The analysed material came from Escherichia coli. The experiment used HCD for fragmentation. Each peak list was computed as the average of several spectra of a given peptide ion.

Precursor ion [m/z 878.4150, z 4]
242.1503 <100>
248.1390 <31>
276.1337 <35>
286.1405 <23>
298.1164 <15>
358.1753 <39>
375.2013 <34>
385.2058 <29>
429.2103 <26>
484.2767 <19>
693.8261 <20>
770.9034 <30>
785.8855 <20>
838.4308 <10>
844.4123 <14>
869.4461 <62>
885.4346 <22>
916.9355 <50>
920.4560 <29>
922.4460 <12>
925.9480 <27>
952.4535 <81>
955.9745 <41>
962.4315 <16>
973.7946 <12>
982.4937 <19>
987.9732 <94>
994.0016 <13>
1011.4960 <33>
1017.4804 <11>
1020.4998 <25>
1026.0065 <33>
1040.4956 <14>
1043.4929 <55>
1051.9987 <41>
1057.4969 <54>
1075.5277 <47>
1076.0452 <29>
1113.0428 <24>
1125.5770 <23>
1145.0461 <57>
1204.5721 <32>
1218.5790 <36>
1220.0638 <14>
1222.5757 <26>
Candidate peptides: {"QFVAEQGDSLFWQAAFDALHAQQVKEDEM[Oxidation]R": 0.90}
Molecular formula: C155H228N42O50S
Theoretical neutral mass: 3509.6310 Da
Explained intensity: 62%
Protein match: 4-alpha-glucanotransferase (malQ, P15977)
Protein positions: 283-312
Annotated peaks:
y7: 922.4460
y11^2: 693.8261
y13^2: 785.8855
y15^2: 916.9355
y16^2: 952.4535
y17^2: 987.9732
y18^2: 1051.9987
y19^2: 1145.0461
y20^2: 1218.5790
b2: 276.1337
b3: 375.2013
b9: 962.4315
b10: 1075.5277
b11: 1222.5757
b26^3: 982.4937
y16-CH4SO^2: 920.4560
y17-CH4SO^2: 955.9745
y18-NH3^2: 1043.4929
y19-CH4SO^2: 1113.0428
b3-NH3: 358.1753
b4-NH3: 429.2103
b10-H2O: 1057.4969
b11-H2O: 1204.5721
a2: 248.1390